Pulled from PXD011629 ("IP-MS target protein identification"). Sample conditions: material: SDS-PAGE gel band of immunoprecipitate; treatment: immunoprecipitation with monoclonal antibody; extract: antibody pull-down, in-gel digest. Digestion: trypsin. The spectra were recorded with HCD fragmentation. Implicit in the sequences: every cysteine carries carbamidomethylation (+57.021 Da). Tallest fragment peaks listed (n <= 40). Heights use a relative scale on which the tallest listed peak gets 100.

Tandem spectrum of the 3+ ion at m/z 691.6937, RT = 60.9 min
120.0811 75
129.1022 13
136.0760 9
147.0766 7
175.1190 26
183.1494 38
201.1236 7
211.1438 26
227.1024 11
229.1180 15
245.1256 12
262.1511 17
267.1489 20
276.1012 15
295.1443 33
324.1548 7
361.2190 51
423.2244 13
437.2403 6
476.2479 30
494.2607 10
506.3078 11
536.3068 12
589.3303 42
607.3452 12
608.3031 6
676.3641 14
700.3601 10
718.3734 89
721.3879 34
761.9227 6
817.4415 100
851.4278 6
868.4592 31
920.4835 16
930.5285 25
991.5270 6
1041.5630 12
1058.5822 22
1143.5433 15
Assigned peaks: immonium F at 120.0811; y1 at 175.1190; a2 at 183.1494; int EV-CO at 201.1236; b2 at 211.1438; int PE at 227.1024; int EV at 229.1180; y2-NH3 at 245.1256; y2 at 262.1511; int M(+15.99)Q at 276.1012; int PPE at 324.1548; y3 at 361.2190; int PPEV at 423.2244; b4 at 437.2403; y4 at 476.2479; int PPEVA at 494.2607; b5 at 536.3068; y5 at 589.3303; b6 at 607.3452; int PPEVAN at 608.3031; y6-H2O at 700.3601; y6 at 718.3734; b7 at 721.3879; y7 at 817.4415; b8-NH3 at 851.4278; b8 at 868.4592; y8 at 930.5285; y9-NH3 at 1041.5630; y9 at 1058.5822; b10 at 1143.5433
Call: LPPEVANFM(+15.99)QLVELDVSR [firm, 99%]
Modified residues: oxidation on M9; Molecular formula: C92H149N23O29S; Calculated monoisotopic mass: 2072.0612 Da; Mass error: -0.9 ppm; Intensity explained: 85%; Cleavages seen: 15 of 17; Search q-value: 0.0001; Protein match: Protein scribble homolog (SCRIB, Q14160); Location: 74-91; Protein's organism: Homo sapiens; Observed mass: 2072.059 Da; Residues whose order the peaks leave open: L1-P2, P3-E4